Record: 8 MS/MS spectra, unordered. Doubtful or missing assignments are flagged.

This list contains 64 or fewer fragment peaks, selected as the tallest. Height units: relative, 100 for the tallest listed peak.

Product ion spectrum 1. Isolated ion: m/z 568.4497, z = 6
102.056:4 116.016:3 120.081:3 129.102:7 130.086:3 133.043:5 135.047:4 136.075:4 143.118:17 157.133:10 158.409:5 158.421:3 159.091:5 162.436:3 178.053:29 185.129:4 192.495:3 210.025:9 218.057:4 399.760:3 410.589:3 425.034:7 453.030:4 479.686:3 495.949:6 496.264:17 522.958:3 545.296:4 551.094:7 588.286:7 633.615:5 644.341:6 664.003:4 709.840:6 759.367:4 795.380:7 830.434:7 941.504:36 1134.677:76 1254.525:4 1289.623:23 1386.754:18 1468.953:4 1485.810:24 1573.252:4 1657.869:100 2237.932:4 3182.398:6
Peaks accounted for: 644.34 y10(2+), 1386.75 y11, 1485.81 y12, 495.95 y12(3+), 1657.87 y14, 588.29 b10(2+), 1289.62 b11, 709.84 b12(2+), 129.10 y1-H2O, 130.09 y1-NH3, 102.06 E immonium, 133.04 C(cam) immonium
Peptide: TTKLHVHDENNEC[+57.0215]GIGDVVEIREC[+57.0215]RPLSK, probability 0.90
Explained intensity: 40%
Residues whose order the peaks leave open: T1-N10, C13-I15, G16-D17, E20-K29

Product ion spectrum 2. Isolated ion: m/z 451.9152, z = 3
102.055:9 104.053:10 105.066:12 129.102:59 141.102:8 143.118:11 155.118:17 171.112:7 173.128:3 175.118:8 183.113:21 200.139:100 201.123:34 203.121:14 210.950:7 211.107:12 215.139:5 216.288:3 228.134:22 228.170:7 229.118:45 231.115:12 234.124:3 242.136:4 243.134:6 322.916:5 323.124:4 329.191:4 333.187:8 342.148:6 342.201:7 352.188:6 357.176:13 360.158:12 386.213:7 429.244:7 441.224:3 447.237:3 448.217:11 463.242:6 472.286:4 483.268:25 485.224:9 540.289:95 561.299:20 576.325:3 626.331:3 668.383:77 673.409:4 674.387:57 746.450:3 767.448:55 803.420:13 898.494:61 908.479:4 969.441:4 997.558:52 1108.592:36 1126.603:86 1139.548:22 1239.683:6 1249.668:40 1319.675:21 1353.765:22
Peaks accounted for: 175.12 y1, 329.19 y3, 386.21 y4, 483.27 y5, 242.14 y5(2+), 540.29 y6, 668.38 y7, 767.45 y8, 898.49 y9, 997.56 y10, 1126.60 y11, 1239.68 y12, 228.13 b2, 357.18 b3, 1108.59 y11-H2O, 211.11 b2-NH3, 200.14 a2, 201.12 internal EV-CO, 203.12 internal VM-CO, 215.14 internal LE-CO, 228.17 internal VK, 229.12 internal EV, 231.12 internal VM, 243.13 internal LE, 342.15 internal EVM-H2O, 342.20 internal LEV, 360.16 internal EVM, 102.06 E immonium, 104.05 M immonium
Peptide: NLEVMVKGPGPGR, probability 0.99
Explained intensity: 66%
Residues whose order the peaks leave open: P11-G12

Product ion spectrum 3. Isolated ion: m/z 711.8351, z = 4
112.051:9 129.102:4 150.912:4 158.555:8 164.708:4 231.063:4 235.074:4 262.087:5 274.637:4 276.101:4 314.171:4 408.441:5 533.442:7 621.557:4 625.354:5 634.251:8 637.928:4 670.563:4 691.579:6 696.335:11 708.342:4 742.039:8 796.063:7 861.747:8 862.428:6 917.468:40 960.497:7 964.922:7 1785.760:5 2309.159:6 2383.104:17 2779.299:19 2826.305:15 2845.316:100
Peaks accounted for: 917.47 y8, 2383.10 y20, 861.75 y22(3+), 262.09 b2, 129.10 y1-H2O
Peptide: M[+15.9949]NTVC[+57.0215]THC[+57.0215]QAINRIPDDRIEDAAK, probability 0.60

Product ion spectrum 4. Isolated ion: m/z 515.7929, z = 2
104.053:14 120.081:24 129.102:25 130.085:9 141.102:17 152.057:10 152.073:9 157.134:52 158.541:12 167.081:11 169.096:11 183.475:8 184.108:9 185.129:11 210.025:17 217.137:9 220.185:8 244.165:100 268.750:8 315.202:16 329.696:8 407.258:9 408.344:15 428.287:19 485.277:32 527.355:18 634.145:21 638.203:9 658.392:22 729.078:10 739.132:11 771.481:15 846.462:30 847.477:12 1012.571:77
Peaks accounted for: 244.17 y2, 315.20 y3, 428.29 y4, 527.36 y5, 658.39 y6, 771.48 y7, 129.10 y1-H2O, 130.09 y1-NH3, 104.05 M immonium
Peptide: QMIMVLAPK, probability 0.99
Explained intensity: 35%
Residues whose order the peaks leave open: Q1-M2, P8-K9

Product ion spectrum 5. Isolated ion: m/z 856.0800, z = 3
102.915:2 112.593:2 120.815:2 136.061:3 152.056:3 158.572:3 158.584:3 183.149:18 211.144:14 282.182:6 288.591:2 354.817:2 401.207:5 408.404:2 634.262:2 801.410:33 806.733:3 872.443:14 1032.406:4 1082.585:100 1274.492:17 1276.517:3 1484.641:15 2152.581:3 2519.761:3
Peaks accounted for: 801.41 y7, 401.21 y7(2+), 872.44 y8, 1082.59 y10, 1274.49 b12, 1484.64 b14, 183.15 internal PI-CO, 211.14 internal PI, 282.18 internal PLA
Peptide: IHLDASM[+15.9949]SC[+57.0215]AGDPIPLAPETVAER, probability 0.60

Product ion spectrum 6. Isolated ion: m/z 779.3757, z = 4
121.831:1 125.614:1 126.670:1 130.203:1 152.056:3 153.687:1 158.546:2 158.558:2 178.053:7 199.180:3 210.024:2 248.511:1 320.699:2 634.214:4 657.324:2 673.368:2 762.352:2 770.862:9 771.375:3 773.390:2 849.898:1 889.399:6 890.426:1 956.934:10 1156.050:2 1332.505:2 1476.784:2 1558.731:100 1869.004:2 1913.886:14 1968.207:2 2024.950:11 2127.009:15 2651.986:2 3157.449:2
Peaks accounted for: 673.37 y6, 849.90 y15(2+), 956.93 y17(2+), 2127.01 y19, 889.40 b7, 773.39 b13(2+), 1156.05 b20(2+), 890.43 y16-H2O(2+)
Peptide: KQEPYENVTLDVEEQHQGSVMQALGER, probability 0.90
Explained intensity: 17%
Residues whose order the peaks leave open: K1-N7, T9-L10, D11-V12, E14-V20, Q22-R27

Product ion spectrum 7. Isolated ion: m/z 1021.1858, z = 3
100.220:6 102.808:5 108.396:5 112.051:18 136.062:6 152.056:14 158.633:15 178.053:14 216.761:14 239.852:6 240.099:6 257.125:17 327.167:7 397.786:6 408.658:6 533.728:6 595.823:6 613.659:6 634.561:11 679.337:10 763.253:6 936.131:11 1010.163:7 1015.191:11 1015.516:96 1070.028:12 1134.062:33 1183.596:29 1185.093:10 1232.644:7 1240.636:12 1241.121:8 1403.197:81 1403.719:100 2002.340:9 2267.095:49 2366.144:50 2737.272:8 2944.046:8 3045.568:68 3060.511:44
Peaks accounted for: 2267.10 y18, 1134.06 y18(2+), 2366.14 y19, 1183.60 y19(2+), 1403.20 y23(2+), 257.13 b2, 240.10 b2-NH3, 679.34 b6-NH3, 1403.72 b12-NH3, 1015.19 parent-H2O(3+), 1015.52 parent-NH3(3+), 327.17 internal QPT
Peptide: QQPTQLVEVPWNEQTPEQRQQTLQR, probability 0.60

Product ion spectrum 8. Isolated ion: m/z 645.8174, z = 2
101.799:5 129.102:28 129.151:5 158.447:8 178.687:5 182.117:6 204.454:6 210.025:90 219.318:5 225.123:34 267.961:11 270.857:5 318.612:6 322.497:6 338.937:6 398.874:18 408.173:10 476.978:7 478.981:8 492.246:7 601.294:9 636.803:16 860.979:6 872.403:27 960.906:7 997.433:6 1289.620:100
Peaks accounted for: nothing assigned
Peptide: no confident match

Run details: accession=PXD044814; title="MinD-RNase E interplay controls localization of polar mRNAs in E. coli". Sample source (organism): Escherichia coli. Peptides were produced with trypsin as the protease. Instrument of acquisition: Q Exactive Plus. Note that fragments of known charge are reported as if singly charged.